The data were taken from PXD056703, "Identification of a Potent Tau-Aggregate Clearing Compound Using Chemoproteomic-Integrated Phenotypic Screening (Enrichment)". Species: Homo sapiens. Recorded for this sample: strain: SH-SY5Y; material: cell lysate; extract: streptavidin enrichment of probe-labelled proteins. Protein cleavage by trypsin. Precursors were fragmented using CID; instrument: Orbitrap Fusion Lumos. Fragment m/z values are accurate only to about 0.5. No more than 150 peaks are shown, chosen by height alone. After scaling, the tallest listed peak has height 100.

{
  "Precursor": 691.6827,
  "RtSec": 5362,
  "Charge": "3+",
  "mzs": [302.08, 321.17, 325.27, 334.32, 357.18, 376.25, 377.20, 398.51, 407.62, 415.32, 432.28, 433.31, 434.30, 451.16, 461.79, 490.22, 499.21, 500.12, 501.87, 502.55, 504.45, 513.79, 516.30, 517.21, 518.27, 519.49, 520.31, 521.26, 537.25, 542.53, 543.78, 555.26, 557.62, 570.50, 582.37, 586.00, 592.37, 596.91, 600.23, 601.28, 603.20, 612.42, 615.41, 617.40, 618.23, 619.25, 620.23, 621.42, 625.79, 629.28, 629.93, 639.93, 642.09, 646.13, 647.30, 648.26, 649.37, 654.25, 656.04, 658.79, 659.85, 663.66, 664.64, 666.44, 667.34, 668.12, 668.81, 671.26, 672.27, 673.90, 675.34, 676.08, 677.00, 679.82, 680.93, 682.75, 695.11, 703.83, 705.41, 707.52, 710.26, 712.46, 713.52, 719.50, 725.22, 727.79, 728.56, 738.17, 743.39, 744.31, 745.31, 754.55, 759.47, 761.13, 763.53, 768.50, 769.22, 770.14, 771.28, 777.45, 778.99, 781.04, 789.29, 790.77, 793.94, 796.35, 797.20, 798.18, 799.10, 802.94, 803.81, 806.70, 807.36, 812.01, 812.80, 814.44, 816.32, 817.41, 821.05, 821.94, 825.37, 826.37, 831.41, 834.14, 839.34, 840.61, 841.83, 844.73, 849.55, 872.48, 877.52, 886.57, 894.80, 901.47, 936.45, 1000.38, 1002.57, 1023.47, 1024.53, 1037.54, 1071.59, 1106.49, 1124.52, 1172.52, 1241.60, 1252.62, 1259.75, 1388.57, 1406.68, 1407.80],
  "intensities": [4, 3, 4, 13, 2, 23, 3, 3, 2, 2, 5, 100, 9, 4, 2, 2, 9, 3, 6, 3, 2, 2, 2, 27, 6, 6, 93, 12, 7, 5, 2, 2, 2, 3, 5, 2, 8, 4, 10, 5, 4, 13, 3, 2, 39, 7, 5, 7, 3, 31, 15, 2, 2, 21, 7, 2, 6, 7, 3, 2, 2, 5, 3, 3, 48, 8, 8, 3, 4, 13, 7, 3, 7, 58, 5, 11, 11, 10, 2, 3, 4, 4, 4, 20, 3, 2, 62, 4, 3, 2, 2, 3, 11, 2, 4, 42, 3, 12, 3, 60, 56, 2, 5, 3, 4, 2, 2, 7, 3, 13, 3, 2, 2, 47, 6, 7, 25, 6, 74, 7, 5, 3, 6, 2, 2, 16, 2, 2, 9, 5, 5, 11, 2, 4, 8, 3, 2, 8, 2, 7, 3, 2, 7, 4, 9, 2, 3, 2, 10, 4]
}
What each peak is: 376.25 (y1) | 433.31 (y2) | 520.31 (y3) | 667.34 (y4) | 334.32 (y4^2+) | 814.44 (y5) | 901.47 (y6) | 1002.57 (y7) | 629.28 (y10^2+) | 679.82 (y11^2+) | 728.56 (y12^2+) | 778.99 (y13^2+) | 886.57 (y15^2+) | 302.08 (b3) | 517.21 (b5) | 618.23 (b6) | 816.32 (b8) | 1000.38 (b10) | 1172.52 (b12) | 1406.68 (b14) | 703.83 (b14^2+) | 777.45 (b15^2+) | 821.05 (b16^2+) | 849.55 (b17^2+) | 649.37 (y4-H2O) | 719.50 (y12-H2O^2+) | 499.21 (b5-H2O) | 600.23 (b6-H2O) | 1241.60 (b13-H2O) | 768.50 (b15-H2O^2+) | 812.01 (b16-H2O^2+) | 840.61 (b17-H2O^2+) | 377.20 (y1 isotope) | 434.30 (y2 isotope) | 500.12 (b5-H2O isotope) | 518.27 (b5 isotope) | 521.26 (y3 isotope) | 619.25 (b6 isotope) | 817.41 (b8 isotope) | 1407.80 (b14 isotope)
Rank 1: TAESQTPTPSATSFFSGK[TMT6plex]
Certainty: confident
PTMs: a TMT 6/10/11-plex tag on K18 | Elemental formula: C88[13C]4H142N21[15N]O32 | Error: -0.1 ppm | Intensity explained: 66% | Cleavages seen: 13 of 17 | Protein: Double-stranded RNA-specific adenosine deaminase (ADAR, P55265) | Residues: 596-613 | Protein's organism: Homo sapiens | Residues whose order the peaks leave open: T1-E3, S4-Q5, P9-S10